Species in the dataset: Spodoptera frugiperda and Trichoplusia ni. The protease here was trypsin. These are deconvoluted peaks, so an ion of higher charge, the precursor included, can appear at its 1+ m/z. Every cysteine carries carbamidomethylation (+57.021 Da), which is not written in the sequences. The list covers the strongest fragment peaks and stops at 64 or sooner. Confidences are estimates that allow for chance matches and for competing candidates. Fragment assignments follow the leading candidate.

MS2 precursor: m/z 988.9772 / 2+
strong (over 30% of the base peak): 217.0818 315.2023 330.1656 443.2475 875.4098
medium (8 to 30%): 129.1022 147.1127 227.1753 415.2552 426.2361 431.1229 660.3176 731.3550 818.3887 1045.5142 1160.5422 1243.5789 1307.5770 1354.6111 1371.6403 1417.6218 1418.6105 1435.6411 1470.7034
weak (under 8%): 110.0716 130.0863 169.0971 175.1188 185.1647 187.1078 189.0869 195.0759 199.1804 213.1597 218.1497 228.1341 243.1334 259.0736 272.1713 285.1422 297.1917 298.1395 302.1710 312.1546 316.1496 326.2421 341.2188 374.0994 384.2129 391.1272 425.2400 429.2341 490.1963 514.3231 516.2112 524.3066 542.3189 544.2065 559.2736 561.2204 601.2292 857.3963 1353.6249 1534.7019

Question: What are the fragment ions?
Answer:
ion	m/z
y1+	147.11
y2+	218.15
y3+	315.20
y5+	559.27
y6+	660.32
y7+	731.36
y8+	818.39
y9+	875.41
y11+	1045.51
y12+	1160.54
y13+	1307.58
y14+	1435.64
y15+	1534.70
b2+	217.08
b3+	330.17
b4+	443.25
b5+	542.32
y1-H2O+	129.10
y1-NH3+	130.09
y3-H2O+	297.19
y4-H2O+	426.24
y9-H2O+	857.40
y13-CH4SO+	1243.58
y14-CH4SO+	1371.64
y14-H2O+	1417.62
y14-NH3+	1418.61
y15-CH4SO+	1470.70
b3-H2O+	312.15
b4-H2O+	425.24
b5-H2O+	524.31
a2+	189.09
a3+	302.17
a4+	415.26
a5+	514.32
internal PA	169.10
internal LV-CO	185.16
internal LL-CO	199.18
internal LV	213.16
internal LL	227.18
internal VQ	228.13
internal EL	243.13
internal EPA	298.14
internal LLV	326.24
internal LVQ	341.22
internal QM[Oxidation]D	391.13
internal VQM[Oxidation]D	490.20

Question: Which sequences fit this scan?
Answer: SELLVQM[Oxidation]DGLGSATDEPAK
Match confidence: high, 99%

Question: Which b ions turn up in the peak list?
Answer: b2, b3, b4 and b5.

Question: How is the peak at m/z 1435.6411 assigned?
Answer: Identity of m/z 1435.6411: y14+ - the last 14 residues (QMDGLGSATDEPAK), charge 1+.

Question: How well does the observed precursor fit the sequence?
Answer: The theoretical value, m/z 988.9777, yields a relative error of -0.5 ppm.